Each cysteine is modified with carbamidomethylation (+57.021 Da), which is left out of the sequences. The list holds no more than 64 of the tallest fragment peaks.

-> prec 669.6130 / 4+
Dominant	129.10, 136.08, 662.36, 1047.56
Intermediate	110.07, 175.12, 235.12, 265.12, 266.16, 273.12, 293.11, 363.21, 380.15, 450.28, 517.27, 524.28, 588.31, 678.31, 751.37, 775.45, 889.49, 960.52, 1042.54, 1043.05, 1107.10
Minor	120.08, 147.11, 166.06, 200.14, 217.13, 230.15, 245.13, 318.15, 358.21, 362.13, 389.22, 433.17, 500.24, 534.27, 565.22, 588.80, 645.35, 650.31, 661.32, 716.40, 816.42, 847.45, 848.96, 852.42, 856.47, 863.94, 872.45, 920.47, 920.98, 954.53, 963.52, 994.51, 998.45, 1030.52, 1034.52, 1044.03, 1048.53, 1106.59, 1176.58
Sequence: KTPHKPFLLFRDETLTYAQVDR
Confidence: firm, 99%
Runners-up: none found
Modified residues: none
Elemental formula: C123H191N33O34
Theoretical neutral mass: 2674.4231 Da
Bonds covered: 11 of 21
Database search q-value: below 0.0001
Measured neutral mass: 2674.423 Da
Fragment annotation:
175.12: y1
389.22: y3
517.27: y4
588.31: y5
751.37: y6
852.42: y7
863.94: y14²⁺
920.47: y15²⁺
1042.54: y17²⁺
1106.59: y18²⁺
230.15: b2
273.12: y2-NH3
500.24: y4-NH3
1048.53: y9-H2O
847.45: b14-NH3²⁺
954.53: b16-NH3²⁺
363.21: PHK internal
110.07: imm. H
120.08: imm. F
136.08: imm. Y
920.98: y15²⁺+i
1043.05: y17²⁺+i
1107.10: y18²⁺+i

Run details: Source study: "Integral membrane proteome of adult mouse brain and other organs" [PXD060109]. Sample organism: Mus musculus. Sample details: genotype: wild type; material: kidney; extract: integral membrane fraction (carbonate-extracted); time: adult. Protease for the digest: trypsin.